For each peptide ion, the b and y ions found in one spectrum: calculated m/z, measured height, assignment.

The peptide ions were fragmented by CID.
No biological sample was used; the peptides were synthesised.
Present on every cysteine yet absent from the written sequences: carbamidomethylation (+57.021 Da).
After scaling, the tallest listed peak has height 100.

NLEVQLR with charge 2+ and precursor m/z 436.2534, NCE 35
175.119 2 y(1)
228.134 43 b(2)
258.169 1 y(4)++
288.203 5 y(2)
322.690 1 y(5)++
357.177 18 b(3)
379.232 8 y(6)++
416.262 16 y(3)
456.245 7 b(4)
515.330 39 y(4)
584.304 2 b(5)
644.373 100 y(5)
697.388 2 b(6)
757.457 1 y(6)

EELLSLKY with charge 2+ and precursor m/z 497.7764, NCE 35
182.081 21 y(1)
259.092 4 b(2)
310.176 26 y(2)
312.192 1 y(5)++
368.734 5 y(6)++
372.177 3 b(3)
407.239 3 b(7)++
423.260 20 y(3)
433.255 1 y(7)++
485.261 2 b(4)
510.292 100 y(4)
572.293 1 b(5)
623.376 19 y(5)
685.377 6 b(6)
736.460 10 y(6)
813.472 11 b(7)
865.503 1 y(7)

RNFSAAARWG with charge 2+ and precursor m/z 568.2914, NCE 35
262.119 10 y(2)
271.151 3 b(2)
280.651 1 y(5)++
288.648 1 b(5)++
316.169 1 y(6)++
324.167 1 b(6)++
359.685 1 y(7)++
418.220 5 y(3)
433.219 1 y(8)++
437.736 100 b(8)++
489.257 4 y(4)
490.241 1 y(9)++
505.252 4 b(4)
530.775 23 b(9)++
576.289 6 b(5)
631.331 10 y(6)
647.326 21 b(6)
718.363 35 y(7)
865.432 17 y(8)
874.464 1 b(8)
979.474 30 y(9)
1060.544 1 b(9)

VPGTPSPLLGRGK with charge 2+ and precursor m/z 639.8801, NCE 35
197.128 1 b(2)
204.134 1 y(2)
254.150 3 b(3)
322.216 1 y(6)++
355.198 23 b(4)
360.235 1 y(3)
370.742 4 y(7)++
414.259 2 y(8)++
417.257 9 y(4)
452.250 1 b(5)
462.785 15 y(9)++
513.309 10 y(10)++
530.341 7 y(5)
538.317 4 b(11)++
539.282 5 b(6)
541.819 23 y(11)++
566.827 14 b(12)++
590.346 90 y(12)++
636.335 1 b(7)
740.478 16 y(7)
749.419 3 b(8)
827.510 5 y(8)
862.503 4 b(9)
919.525 1 b(10)
924.562 100 y(9)
1025.610 3 y(10)
1075.626 2 b(11)
1082.632 13 y(11)
1132.647 3 b(12)
1179.684 1 y(12)

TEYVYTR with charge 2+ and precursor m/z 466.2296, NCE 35
175.119 1 y(1)
231.098 2 b(2)
415.706 2 y(6)++
656.293 7 b(5)
701.362 100 y(5)
757.340 3 b(6)
830.404 6 y(6)

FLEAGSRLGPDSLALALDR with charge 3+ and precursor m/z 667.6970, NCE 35
202.119 1 y(3)++
261.160 9 b(2)
290.146 2 y(2)
294.179 1 y(5)++
381.201 1 b(7)++
386.240 1 y(7)++
390.202 5 b(3)
403.230 8 y(3)
461.239 4 b(4)
466.253 3 b(9)++
474.267 14 y(4)
487.269 1 y(9)++
514.780 1 b(10)++
518.261 1 b(5)
535.796 4 y(10)++
564.306 4 y(11)++
572.293 5 b(11)++
587.351 16 y(5)
605.293 2 b(6)
615.809 8 b(12)++
620.848 2 y(12)++
658.388 26 y(6)
672.351 1 b(13)++
698.899 7 y(13)++
707.870 9 b(14)++
742.415 7 y(14)++
761.394 4 b(7)
764.412 11 b(15)++
770.926 17 y(15)++
771.472 29 y(7)
799.930 5 b(16)++
806.444 34 y(16)++
856.473 4 b(17)++
858.504 5 y(8)
870.966 100 y(17)++
874.478 3 b(8)
913.986 2 b(18)++
927.508 5 y(18)++
931.500 4 b(9)
973.531 1 y(9)
1028.552 1 b(10)
1070.584 1 y(10)
1127.605 1 y(11)
1143.579 1 b(11)
1230.611 1 b(12)
1240.690 1 y(12)
1343.695 1 b(13)
1414.733 1 b(14)

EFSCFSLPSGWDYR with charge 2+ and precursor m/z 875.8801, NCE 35
277.118 1 b(2)
338.182 20 y(2)
364.150 1 b(3)
453.209 7 y(3)
497.243 1 y(8)++
524.181 2 b(4)
614.293 1 y(10)++
639.289 3 y(4)
671.249 4 b(5)
694.309 3 y(11)++
696.310 7 y(5)
737.825 6 y(12)++
758.281 5 b(6)
783.342 6 y(6)
811.359 2 y(13)++
871.365 1 b(7)
880.395 100 y(7)
968.418 1 b(8)
993.479 20 y(8)
1055.450 1 b(9)
1080.511 28 y(9)
1112.472 1 b(10)
1227.579 10 y(10)
1298.551 4 b(11)
1387.610 3 y(11)
1413.578 4 b(12)
1474.642 2 y(12)
1576.641 1 b(13)
1621.710 1 y(13)

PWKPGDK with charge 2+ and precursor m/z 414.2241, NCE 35
147.113 29 y(1)
208.611 1 y(4)++
255.147 3 b(4)++
262.140 10 y(2)
284.139 91 b(2)
319.161 9 y(3)
341.171 23 b(6)++
365.698 22 y(6)++
416.214 4 y(4)
509.287 8 b(4)
544.309 100 y(5)
566.309 13 b(5)
681.336 56 b(6)
730.388 44 y(6)

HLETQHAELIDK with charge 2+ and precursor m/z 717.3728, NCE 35
251.150 41 b(2)
262.140 18 y(2)
373.683 4 b(6)++
375.224 12 y(3)
380.193 11 b(3)
409.201 4 b(7)++
413.227 1 y(7)++
473.723 46 b(8)++
477.256 3 y(8)++
481.241 7 b(4)
488.308 21 y(4)
527.780 13 y(9)++
530.265 56 b(9)++
586.807 30 b(10)++
592.301 9 y(10)++
609.299 31 b(5)
617.350 15 y(5)
644.320 97 b(11)++
648.843 55 y(11)++
688.388 38 y(6)
746.358 20 b(6)
817.395 22 b(7)
825.446 26 y(7)
946.438 25 b(8)
953.505 13 y(8)
1054.553 44 y(9)
1059.522 25 b(9)
1172.606 37 b(10)
1183.595 100 y(10)
1287.633 16 b(11)
1296.679 15 y(11)

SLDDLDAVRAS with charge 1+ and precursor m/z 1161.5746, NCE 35
333.188 1 y(3)
431.177 1 b(4)
432.257 2 y(4)
503.294 82 y(5)
544.261 1 b(5)
618.321 4 y(6)
659.288 1 b(6)
730.325 3 b(7)
731.405 98 y(7)
829.394 11 b(8)
846.432 100 y(8)
961.458 10 y(9)
985.495 35 b(9)
1056.532 33 b(10)
1074.543 14 y(10)

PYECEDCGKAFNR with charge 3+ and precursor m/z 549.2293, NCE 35
175.119 1 y(1)
254.137 1 y(4)++
261.123 10 b(2)
289.162 1 y(2)
318.185 1 y(5)++
390.166 5 b(3)
426.711 35 y(7)++
436.230 6 y(3)
484.224 10 y(8)++
507.267 16 y(4)
570.210 1 b(9)++
628.761 25 y(10)++
635.362 2 y(5)
679.239 3 b(5)
679.263 3 b(11)++
692.384 5 y(6)
693.282 100 y(11)++
736.284 1 b(12)++
774.814 68 y(12)++
794.266 15 b(6)
852.414 3 y(7)
954.297 1 b(7)
967.441 1 y(8)
1011.318 1 b(8)
1096.484 1 y(9)
1139.413 1 b(9)
1256.515 1 y(10)